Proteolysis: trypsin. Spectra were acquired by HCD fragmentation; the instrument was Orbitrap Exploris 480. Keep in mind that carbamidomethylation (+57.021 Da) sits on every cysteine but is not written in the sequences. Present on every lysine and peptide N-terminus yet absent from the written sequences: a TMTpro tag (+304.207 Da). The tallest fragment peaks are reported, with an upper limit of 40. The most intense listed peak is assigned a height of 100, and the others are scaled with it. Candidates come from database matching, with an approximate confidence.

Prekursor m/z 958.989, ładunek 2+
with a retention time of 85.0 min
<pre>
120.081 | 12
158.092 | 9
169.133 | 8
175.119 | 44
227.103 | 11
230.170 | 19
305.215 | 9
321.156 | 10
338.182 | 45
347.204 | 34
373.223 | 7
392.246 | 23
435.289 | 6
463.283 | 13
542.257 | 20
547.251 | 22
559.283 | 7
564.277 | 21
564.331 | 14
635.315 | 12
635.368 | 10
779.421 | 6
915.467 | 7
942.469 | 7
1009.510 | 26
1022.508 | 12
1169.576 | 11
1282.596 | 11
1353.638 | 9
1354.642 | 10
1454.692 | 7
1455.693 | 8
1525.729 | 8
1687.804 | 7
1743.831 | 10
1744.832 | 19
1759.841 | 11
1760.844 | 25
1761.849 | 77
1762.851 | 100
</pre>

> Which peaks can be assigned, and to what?
175.12 [y1], 338.18 [y2], 564.28 [y4], 635.32 [y5], 1009.51 [y9], 1282.60 [y12], 1353.64 [y13], 1454.69 [y14], 1525.73 [y15], 392.25 [b1], 463.28 [b2], 564.33 [b3], 635.37 [b4], 779.42 [b6], 1022.51 [b9], 1169.58 [b10], 158.09 [y1-NH3], 321.16 [y2-NH3], 547.25 [y4-NH3], 435.29 [a2], 227.10 [int. PE], 120.08 [imm. F], 305.22 [intact tag], 1354.64 [y13 M+1], 1455.69 [y14 M+1]

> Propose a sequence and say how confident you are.
SATAGSEGGFLAPEYR
Chance of being right: 0.99
Close rivals: none in contention

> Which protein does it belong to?
Fibrillin-2 (FBN2, P35556), residues 49 to 64.

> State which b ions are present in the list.
b1, b2, b3, b4, b6, b9 and b10.

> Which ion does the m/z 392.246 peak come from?
The peak at m/z 392.246 belongs to b1, i.e. the first residue (S), charge 1+.

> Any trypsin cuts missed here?
No missed sites.